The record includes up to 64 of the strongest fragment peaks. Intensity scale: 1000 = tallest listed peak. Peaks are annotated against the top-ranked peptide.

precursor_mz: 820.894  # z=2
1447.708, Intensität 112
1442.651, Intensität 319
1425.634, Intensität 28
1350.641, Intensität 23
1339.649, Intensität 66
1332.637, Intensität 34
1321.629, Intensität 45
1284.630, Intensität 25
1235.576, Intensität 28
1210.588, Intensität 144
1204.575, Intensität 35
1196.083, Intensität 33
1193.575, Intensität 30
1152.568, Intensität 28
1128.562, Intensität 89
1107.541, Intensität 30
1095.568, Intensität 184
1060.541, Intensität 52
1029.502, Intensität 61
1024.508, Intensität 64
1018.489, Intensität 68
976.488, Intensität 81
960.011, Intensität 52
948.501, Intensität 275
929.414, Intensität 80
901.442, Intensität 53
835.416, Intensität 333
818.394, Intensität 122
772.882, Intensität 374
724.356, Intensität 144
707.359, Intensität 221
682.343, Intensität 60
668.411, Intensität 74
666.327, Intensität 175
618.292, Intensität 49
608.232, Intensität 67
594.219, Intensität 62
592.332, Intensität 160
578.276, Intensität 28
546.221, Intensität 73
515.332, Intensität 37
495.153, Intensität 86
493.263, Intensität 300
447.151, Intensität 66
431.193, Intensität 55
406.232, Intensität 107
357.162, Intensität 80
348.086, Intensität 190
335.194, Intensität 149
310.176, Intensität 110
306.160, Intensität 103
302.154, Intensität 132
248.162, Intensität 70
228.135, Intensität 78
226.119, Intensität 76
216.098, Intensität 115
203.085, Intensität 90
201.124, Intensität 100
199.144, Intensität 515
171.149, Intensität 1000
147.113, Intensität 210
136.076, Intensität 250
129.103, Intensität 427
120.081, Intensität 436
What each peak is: y1 +K at 147.113; y2 +T at 248.162; y3 +S at 335.194; y4 +A at 406.232; y5 +S at 493.263; y6 +V at 592.332; y7 +D at 707.359; y8 +Q at 835.416; y9 +L at 948.501; y10 +F at 1095.568; y11 +D at 1210.588; y12 +E at 1339.649; y13 +C at 1442.651; b2 +VV at 199.144; b3 +C at 302.154; b4 +E at 431.193; b5 +D at 546.221; b11 at 1235.576; y1-H2O at 129.103; y8-NH3 at 818.394; y11-NH3 at 1193.575; y12-H2O at 1321.629; y13-NH3 at 1425.634; a2 at 171.149; int(VC) at 203.085; int(CED) at 348.086; int(CEDF) at 495.153; Imm-F at 120.081
Possible peptides: {"VVCEDFLQDVSASTK": 0.99}
Mods: none
Elemental formula: C70H113N17O26S
Intensity explained: 66%
Cleavages seen: 13 of 14
Species: Mus musculus
Residues the ladder does not order: none

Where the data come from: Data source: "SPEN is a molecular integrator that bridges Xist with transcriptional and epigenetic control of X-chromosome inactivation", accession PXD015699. The sample comes from Mus musculus. Experimental condition: material: nuclear extract; extract: GFP-trap immunoprecipitate. The proteins were cleaved with trypsin. Mass spectrometer Q Exactive HF-X, fragmentation HCD.